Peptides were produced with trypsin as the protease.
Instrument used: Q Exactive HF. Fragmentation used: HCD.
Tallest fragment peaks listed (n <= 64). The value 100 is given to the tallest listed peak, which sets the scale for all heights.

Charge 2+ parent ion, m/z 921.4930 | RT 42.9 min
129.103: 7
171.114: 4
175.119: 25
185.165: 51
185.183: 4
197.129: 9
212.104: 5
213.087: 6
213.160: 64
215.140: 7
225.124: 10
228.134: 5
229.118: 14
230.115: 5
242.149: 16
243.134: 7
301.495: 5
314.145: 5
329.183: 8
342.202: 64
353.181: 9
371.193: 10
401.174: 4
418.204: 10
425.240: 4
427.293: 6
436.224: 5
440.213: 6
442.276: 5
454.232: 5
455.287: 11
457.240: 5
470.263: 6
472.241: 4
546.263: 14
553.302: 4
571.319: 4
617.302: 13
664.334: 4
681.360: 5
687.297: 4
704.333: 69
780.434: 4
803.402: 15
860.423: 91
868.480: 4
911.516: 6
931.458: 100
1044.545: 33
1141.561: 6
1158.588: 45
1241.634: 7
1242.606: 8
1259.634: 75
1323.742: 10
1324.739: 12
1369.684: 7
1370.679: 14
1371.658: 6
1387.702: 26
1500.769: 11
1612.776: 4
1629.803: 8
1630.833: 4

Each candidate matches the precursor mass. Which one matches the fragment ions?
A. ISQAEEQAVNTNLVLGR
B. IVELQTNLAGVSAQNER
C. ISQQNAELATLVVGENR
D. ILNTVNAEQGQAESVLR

IVELQTNLAGVSAQNER, listed as B. Matching the b and y ions to the spectrum gives 2 for A, 17 for B, 4 for C and 1 for D.

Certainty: 99%
Peak annotations: 931.46 [y9] | 860.42 [y8] | 1259.63 [y12] | 704.33 [y6] | 342.20 [b3] | 213.16 [b2] | 185.17 [a2] | 1158.59 [y11] | 1044.55 [y10] | 1387.70 [y13] | 175.12 [y1] | 242.15 [int LQ] | 803.40 [y7] | 229.12 [int VE] | 546.26 [y4] | 1370.68 [y13-NH3] | 617.30 [y5] | 1500.77 [y14] | 455.29 [b4] | 418.20 [y3] | 371.19 [int ELQ] | 225.12 [int EL-H2O] | 353.18 [int ELQ-H2O] | 1242.61 [y12-NH3] | 329.18 [int TNL] | 1369.68 [y13-H2O] | 1241.63 [y12-H2O] | 215.14 [int EL-CO] | 243.13 [int EL] | 911.52 [b8] | 427.29 [a4] | 1141.56 [y11-NH3] | 470.26 [int VELQ] | 457.24 [int LQTN] | 314.15 [int AQN] | 230.12 [int QT] | 228.13 [int NL] | 212.10 [int QT-H2O] | 401.17 [y3-NH3] | 472.24 [int ELQT]